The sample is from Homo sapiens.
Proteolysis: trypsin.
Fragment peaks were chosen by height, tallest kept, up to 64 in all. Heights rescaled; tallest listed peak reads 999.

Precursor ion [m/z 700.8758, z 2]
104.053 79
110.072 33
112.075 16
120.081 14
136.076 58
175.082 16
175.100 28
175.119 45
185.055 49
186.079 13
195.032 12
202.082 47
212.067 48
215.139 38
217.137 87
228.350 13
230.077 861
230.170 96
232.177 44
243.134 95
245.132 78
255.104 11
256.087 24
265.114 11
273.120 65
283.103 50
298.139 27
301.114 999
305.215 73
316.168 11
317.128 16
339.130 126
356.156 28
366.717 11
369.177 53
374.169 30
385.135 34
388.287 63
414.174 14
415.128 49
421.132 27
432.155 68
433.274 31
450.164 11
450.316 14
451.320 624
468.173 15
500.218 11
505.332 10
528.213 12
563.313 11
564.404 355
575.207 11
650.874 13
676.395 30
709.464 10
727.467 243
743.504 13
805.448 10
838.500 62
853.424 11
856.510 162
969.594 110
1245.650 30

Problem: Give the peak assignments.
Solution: 104.053: M immonium, 136.076: Y immonium, 202.082: a2, 212.067: b2-H2O, 215.139: internal-LE-CO, 217.137: internal-ML-CO, 230.077: b2, 243.134: internal-LE, 245.132: internal-ML, 273.120: a3, 283.103: b3-H2O, 301.114: b3, 305.215: cleaved tag, 316.168: internal-AML, 317.128: internal-NAM, 415.128: b4-NH3, 432.155: b4, 451.320: y1, 528.213: b5-NH3, 564.404: y2, 727.467: y3, 838.500: y4-H2O, 856.510: y4, 969.594: y5

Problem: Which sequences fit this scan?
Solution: DNAMLEYLK(tmtpro) (very high)

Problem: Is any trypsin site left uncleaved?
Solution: None.

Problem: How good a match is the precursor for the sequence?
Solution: With a calculated m/z of 700.8744, the error comes to +2.0 ppm.

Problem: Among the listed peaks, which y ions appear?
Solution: y1, y2, y3, y4 and y5.